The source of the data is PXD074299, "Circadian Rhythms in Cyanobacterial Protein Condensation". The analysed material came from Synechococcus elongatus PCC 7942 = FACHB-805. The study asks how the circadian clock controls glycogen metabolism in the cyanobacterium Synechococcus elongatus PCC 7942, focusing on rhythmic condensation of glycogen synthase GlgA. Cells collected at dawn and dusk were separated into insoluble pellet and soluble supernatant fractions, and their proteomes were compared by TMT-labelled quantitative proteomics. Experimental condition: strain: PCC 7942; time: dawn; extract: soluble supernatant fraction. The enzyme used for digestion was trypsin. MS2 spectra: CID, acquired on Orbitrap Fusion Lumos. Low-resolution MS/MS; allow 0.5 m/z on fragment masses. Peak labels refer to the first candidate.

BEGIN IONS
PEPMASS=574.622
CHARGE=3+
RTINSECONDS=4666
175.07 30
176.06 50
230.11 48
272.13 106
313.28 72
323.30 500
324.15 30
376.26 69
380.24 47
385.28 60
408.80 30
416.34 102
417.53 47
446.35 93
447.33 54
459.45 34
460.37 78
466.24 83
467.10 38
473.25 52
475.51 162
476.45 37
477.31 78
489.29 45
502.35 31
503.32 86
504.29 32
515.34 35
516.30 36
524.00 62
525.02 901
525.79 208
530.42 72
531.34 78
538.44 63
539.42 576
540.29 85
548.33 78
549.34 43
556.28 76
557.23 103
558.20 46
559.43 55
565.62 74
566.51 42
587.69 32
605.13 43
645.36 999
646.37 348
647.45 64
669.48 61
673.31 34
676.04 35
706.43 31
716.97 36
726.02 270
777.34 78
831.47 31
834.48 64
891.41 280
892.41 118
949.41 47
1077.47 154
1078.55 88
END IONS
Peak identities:
175.07 y1
272.13 y2
323.30 y5^2
385.28 y3
416.34 y6^2
446.35 b7^2
473.25 y8^2
539.42 b8^2
548.33 y4
559.43 y10^2
645.36 y5
646.37 y5+i
669.48 b10^2
706.43 b4
726.02 b11^2
777.34 b5
831.47 y6
834.48 b6
891.41 b7
892.41 b7+i
1077.47 b8
1078.55 b8+i
Proposed sequence: [TMT6plex]-DMETAGGWPYIPR (very high)
Mods: a TMT 6/10/11-plex tag on the N-terminus
Chemical formula: C75[13C]4H117N18[15N]O22S
Cleavages seen: 10 of 12
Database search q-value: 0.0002
Protein match: Uncharacterized protein (Synpcc7942_0293, Q31RJ4)
Protein's organism: Synechococcus elongatus
Residues the ladder does not order: D1-E3